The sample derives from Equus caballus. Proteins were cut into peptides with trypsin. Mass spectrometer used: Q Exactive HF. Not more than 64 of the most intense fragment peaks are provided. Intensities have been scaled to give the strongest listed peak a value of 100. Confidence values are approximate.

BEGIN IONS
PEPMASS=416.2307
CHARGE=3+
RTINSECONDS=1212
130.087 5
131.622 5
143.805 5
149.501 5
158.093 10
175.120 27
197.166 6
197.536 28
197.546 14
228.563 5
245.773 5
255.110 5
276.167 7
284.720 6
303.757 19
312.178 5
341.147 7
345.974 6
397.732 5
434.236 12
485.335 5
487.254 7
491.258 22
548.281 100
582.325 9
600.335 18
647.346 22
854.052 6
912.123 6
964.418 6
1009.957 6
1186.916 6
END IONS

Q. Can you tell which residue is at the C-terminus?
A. The residue is arginine (R).

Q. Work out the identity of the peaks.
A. y_1 +R at 175.120, y_2 +T at 276.167, y_4 +GT at 434.236, y_5 +G at 491.258, y_6 +G at 548.281, y_7 +V at 647.346, b_4 at 487.254, b_5 +I at 600.335, y_1-NH3 at 158.093, b_5-H2O at 582.325

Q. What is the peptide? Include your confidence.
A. KQETIVGGGTTR (confidence 99%)

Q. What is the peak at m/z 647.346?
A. The ion y_7 gives the peak at m/z 647.346; it corresponds to the last 7 residues (VGGGTTR), charge 1+.

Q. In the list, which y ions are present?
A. y1, y2, y4, y5, y6 and y7.

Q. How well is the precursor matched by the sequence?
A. Calculated m/z 416.2298 implies an error of +2.0 ppm.

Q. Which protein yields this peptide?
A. Collagen alpha-1(XIV) chain (COL14A1, A0A9L0RD15), residues 960 to 971.